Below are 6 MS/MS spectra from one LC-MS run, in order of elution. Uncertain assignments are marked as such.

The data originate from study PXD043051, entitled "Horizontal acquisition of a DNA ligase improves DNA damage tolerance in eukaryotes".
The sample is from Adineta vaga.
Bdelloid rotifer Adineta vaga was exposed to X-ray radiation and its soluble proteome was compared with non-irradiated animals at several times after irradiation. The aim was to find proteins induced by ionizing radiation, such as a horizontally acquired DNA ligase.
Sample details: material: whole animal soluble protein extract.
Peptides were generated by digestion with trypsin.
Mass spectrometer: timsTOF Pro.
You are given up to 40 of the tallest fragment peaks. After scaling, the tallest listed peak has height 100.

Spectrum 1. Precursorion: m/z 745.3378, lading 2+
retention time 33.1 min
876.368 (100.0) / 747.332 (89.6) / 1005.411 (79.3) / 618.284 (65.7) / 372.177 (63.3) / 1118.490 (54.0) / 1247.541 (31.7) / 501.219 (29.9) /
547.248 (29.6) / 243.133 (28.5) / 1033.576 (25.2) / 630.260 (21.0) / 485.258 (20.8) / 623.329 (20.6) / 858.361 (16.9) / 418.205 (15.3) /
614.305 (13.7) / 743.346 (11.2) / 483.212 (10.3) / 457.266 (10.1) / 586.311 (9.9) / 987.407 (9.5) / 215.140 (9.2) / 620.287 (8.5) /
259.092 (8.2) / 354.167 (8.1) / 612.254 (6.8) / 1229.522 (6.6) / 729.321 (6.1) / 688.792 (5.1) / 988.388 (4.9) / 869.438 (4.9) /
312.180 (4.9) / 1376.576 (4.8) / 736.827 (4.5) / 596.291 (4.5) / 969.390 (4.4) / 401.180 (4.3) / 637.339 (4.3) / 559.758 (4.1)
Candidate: IEELEEEAENER (75%)
Assignments: y7 = 876.368; y6 = 747.332; y8 = 1005.411; y5 = 618.284; b3 = 372.177; y9 = 1118.490; y10 = 1247.541; internal EELE = 501.219; y4 = 547.248; b2 = 243.133; b4 = 485.258; y7-18 = 858.361; y3 = 418.205; b5 = 614.305; b6 = 743.346; a4 = 457.266; a5 = 586.311; y8-18 = 987.407; a2 = 215.140; internal EE = 259.092; b3-18 = 354.167; y10-18 = 1229.522; y6-18 = 729.321; y11^2+ = 688.792; y8-17 = 988.388; y11 = 1376.576; precursor-17^2+ = 736.827; b5-18 = 596.291; y3-17 = 401.180; y9^2+ = 559.758

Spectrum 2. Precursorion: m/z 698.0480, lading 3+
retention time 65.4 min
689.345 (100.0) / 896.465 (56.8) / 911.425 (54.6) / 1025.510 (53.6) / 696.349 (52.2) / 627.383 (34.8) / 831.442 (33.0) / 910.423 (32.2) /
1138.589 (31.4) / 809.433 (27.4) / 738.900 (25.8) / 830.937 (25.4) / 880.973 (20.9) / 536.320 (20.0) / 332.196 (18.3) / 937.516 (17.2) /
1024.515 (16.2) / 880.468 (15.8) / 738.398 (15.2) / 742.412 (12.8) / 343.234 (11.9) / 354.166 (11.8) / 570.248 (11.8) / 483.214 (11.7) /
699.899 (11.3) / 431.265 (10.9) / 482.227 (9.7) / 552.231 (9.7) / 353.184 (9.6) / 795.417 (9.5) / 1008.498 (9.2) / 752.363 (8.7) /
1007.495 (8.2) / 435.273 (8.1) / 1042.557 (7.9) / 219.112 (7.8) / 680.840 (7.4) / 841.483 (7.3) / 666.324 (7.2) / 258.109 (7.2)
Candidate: FALVANPSHLEAVDPVVQGK via the M+1 peak (99%)
Assignments: y10-17 iso1 = 1025.510; y6 = 627.383; b16^2+ iso1 = 831.442; y14^2+ iso1 = 738.900; b16^2+ = 830.937; b17^2+ iso1 = 880.973; b3 = 332.196; y10-17 = 1024.515; b17^2+ = 880.468; y14^2+ = 738.398; y7 = 742.412; b4 = 431.265; y15^2+ = 795.417; b2 = 219.112; y8 = 841.483

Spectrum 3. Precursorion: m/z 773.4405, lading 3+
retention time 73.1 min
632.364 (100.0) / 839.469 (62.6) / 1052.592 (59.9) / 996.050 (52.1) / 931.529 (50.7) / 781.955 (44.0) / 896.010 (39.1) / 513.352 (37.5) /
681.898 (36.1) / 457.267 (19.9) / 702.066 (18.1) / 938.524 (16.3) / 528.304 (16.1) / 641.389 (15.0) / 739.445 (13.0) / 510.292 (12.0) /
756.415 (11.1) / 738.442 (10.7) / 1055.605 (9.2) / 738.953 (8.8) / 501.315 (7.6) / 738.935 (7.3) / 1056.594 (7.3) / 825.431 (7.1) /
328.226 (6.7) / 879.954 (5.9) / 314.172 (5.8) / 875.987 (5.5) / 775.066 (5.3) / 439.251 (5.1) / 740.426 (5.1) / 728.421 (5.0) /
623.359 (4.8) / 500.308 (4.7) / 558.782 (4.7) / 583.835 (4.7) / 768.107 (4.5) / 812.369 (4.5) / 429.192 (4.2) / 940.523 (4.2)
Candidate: not identified

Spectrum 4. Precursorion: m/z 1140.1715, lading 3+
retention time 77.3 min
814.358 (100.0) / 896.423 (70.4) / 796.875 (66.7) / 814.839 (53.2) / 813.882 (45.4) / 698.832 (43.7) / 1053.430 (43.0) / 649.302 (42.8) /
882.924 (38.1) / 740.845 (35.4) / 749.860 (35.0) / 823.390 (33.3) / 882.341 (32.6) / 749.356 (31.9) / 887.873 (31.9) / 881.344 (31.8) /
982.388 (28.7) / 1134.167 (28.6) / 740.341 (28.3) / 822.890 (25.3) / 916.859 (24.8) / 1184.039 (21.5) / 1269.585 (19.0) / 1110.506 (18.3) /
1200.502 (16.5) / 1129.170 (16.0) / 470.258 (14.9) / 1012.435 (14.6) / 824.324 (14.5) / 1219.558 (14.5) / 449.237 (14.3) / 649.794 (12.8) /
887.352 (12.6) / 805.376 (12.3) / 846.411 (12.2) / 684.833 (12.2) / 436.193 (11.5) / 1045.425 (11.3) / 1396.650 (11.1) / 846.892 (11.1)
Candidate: QTFPGHESDINAVTFFPN(+0.98)GSAFATGSDDATC(+57.02)R (80%)
Assignments: b16^2+ = 896.423; b15-18^2+ = 813.882; b13^2+ = 698.832; y10 = 1053.430; b12^2+ = 649.302; b14-17^2+ = 740.845; b14^2+ iso1 = 749.860; b15^2+ iso1 = 823.390; y8 iso1 = 882.341; b14^2+ = 749.356; y17^2+ = 887.873; y8 = 881.344; y9 = 982.388; precursor-18^3+ = 1134.167; b15^2+ = 822.890; b24^2+ = 1269.585; y11 = 1200.502; y7 = 824.324; b13 = 1396.650

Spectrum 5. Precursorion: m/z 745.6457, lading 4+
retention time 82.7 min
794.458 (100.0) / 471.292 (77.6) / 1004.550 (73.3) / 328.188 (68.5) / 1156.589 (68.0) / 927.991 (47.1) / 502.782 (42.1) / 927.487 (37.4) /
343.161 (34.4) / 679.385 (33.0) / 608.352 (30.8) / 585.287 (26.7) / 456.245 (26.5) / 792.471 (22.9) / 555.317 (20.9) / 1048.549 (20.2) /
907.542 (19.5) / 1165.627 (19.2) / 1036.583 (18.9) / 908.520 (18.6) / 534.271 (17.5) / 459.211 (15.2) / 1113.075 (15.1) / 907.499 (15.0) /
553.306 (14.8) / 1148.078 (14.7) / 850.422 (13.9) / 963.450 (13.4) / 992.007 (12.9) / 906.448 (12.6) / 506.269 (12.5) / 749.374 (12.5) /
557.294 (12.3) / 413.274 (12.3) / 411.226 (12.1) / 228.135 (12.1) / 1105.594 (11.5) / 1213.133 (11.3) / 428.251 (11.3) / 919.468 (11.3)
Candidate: VIDINLSELEPHVNGPFTPDLAHPIGK(+57.02) (60%)
Assignments: y4 = 471.292; y9 = 1004.550; b3 = 328.188; y21^2+ = 1156.589; y17^2+ iso1 = 927.991; y9^2+ = 502.782; y17^2+ = 927.487; internal DIN = 343.161; y6 = 679.385; y5 = 608.352; internal IDIN = 456.245; y7 = 792.471; b5 = 555.317; y19^2+ = 1048.549; internal PDLAH = 534.271; internal SELE = 459.211; y20^2+ = 1113.075; y8 = 907.499; y10^2+ = 553.306; y21-17^2+ = 1148.078; y18^2+ = 992.007; internal IN = 228.135; y10 = 1105.594; y22^2+ = 1213.133; internal INLS = 428.251

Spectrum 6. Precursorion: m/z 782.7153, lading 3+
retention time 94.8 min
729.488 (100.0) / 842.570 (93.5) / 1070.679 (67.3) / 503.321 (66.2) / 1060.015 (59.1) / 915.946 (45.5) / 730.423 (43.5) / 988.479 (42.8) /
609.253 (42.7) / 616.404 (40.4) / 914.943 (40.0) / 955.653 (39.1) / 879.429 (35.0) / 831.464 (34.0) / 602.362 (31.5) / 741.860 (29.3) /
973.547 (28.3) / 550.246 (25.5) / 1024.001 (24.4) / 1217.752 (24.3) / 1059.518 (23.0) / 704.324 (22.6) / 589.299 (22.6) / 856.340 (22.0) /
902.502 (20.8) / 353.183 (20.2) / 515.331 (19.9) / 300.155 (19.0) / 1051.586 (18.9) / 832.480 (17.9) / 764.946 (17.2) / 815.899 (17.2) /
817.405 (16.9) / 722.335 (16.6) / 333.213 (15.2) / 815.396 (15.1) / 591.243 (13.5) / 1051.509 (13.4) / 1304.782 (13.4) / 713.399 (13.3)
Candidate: EVAAFAQFGSDLDAATQSLLNR with a sodium ion in place of a proton (+21.982 Da) (unlocalised) (90%)
Assignments: y6 = 730.423; y18^2+ = 988.479; y17^2+ = 914.943; y16^2+ = 879.429; y7 = 831.464; y5 = 602.362; y14^2+ = 741.860; y9 = 973.547; y19^2+ = 1024.001; y20^2+ = 1059.518; b6 = 589.299; y8 = 902.502; b4-18 = 353.183; y4 = 515.331; b3 = 300.155; y15^2+ iso1 = 815.899; y15^2+ = 815.396; y6-17 = 713.399